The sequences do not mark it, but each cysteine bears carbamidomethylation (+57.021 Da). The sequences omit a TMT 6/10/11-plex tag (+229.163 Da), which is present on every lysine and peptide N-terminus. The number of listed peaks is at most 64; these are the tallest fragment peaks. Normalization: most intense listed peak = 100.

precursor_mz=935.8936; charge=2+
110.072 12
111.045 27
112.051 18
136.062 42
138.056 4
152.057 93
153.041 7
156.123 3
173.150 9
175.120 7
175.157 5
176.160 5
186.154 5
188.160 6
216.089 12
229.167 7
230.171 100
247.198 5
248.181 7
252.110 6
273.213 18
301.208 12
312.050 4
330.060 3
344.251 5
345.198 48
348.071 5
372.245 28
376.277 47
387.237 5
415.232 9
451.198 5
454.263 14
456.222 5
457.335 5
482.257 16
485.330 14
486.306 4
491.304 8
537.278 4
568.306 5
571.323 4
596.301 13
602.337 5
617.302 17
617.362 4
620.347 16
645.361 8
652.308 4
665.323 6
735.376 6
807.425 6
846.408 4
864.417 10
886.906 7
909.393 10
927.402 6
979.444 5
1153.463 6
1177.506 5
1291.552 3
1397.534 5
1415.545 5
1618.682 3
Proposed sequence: DHNS(+79.97)EDEDEDK
Match confidence: near certain, 99%
Modifications: phosphorylation on S4
Elemental formula: C66[13C]8H114N17[15N]2O35P
Intensity explained: 44%
Protein match: Pre-mRNA-splicing factor SLU7 (Slu7, Q8BHJ9)
Organism: Mus musculus
Neutral mass: 1869.773 Da
Residues the ladder does not order: S4-E5
Fragment assignments:
110.072 12 imm H
111.045 27 ?
112.051 18 ?
136.062 42 ?
138.056 4 ?
152.057 93 ?
153.041 7 ?
156.123 3 ?
173.150 9 ?
175.120 7 ?
175.157 5 ?
176.160 5 ?
186.154 5 ?
188.160 6 ?
216.089 12 ?
229.167 7 ?
230.171 100 tag ion
247.198 5 ?
248.181 7 ?
252.110 6 ?
273.213 18 ?
301.208 12 ?
312.050 4 ?
330.060 3 ?
344.251 5 ?
345.198 48 b1
348.071 5 ?
372.245 28 ?
376.277 47 y1
387.237 5 ?
415.232 9 ?
451.198 5 ?
454.263 14 a2
456.222 5 ?
457.335 5 ?
482.257 16 b2
485.330 14 ?
486.306 4 ?
491.304 8 y2
537.278 4 ?
568.306 5 a3
571.323 4 ?
596.301 13 b3
602.337 5 y3-H2O
617.302 17 ?
617.362 4 ?
620.347 16 y3
645.361 8 ?
652.308 4 ?
665.323 6 b4-H3PO4
735.376 6 y4
807.425 6 ?
846.408 4 y5-H2O
864.417 10 y5
886.906 7 parent-H3PO4²⁺
909.393 10 b6-H3PO4
927.402 6 ?
979.444 5 y6
1153.463 6 b8-H3PO4
1177.506 5 y8-H3PO4
1291.552 3 y9-H3PO4
1397.534 5 b10-H3PO4
1415.545 5 ?
1618.682 3 ?

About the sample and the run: Sample source (organism): Mus musculus.